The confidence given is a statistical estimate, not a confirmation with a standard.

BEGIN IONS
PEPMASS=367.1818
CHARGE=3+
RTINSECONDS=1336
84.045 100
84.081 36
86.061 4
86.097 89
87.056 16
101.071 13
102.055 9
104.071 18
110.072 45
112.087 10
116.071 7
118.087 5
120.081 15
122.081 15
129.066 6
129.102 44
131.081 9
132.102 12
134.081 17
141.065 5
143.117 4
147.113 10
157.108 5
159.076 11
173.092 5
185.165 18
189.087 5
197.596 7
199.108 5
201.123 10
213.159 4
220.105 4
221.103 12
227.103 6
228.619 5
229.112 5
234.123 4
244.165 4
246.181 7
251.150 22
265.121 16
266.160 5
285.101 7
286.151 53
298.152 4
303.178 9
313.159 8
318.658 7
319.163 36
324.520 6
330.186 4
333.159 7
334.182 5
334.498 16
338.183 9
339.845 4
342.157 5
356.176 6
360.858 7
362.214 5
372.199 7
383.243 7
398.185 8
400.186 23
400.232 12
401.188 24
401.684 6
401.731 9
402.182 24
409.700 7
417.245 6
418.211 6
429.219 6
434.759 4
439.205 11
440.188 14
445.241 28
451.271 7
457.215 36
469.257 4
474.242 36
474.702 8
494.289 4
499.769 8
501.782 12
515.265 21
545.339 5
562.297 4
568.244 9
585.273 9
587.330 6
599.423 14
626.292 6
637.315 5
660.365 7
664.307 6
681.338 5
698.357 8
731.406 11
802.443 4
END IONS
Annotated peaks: 118.09: y1 | 265.12: y2 | 402.18: y3 | 515.27: y4 | 286.15: b2 | 457.22: b4 | 229.11: b4²⁺ | 585.27: b5 | 698.36: b6 | 418.21: b7²⁺ | 201.12: y2-CH4SO | 338.18: y3-CH4SO | 626.29: y5-NH3 | 439.21: b4-H2O | 440.19: b4-NH3 | 220.11: b4-H2O²⁺ | 568.24: b5-NH3 | 681.34: b6-NH3 | 409.70: b7-NH3²⁺ | 372.20: a3 | 429.22: a4 | 398.19: int(LHM[+15.9949]) | 84.05: immonium E-H2O | 86.10: immonium L/I | 87.06: immonium N | 101.07: immonium Q | 102.06: immonium E | 110.07: immonium H | 112.09: immonium R-NH3
Call: RENGQLHM[+15.9949]V
P(correct): 0.99
Lower-ranked matches: -
PTMs: oxidation on M8; Formula: C44H74N16O15S; Monoisotopic mass: 1098.5240 Da; Mass error: -0.4 ppm; Cleavages seen: 6 of 8; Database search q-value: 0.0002; Source protein: Leucine-rich repeat-containing protein 42 (LRRC42, Q9Y546); Protein positions: 19-27; Taxon: Homo sapiens; Neutral mass: 1098.524 Da

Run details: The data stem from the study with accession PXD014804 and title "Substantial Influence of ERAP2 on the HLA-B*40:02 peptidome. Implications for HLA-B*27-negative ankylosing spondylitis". Source organism: Homo sapiens. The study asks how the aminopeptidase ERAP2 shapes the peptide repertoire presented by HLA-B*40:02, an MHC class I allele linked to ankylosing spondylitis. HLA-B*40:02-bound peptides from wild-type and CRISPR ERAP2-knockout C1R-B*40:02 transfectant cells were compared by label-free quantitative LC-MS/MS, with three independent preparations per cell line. Recorded for this sample: strain: HMy2.C1R transfected with HLA-B*40:02; material: B lymphoblastoid cells; extract: HLA class I-bound peptides (W6/32 immunoaffinity, acid elution). No protease was added before measurement. Acquisition: HCD on Q Exactive.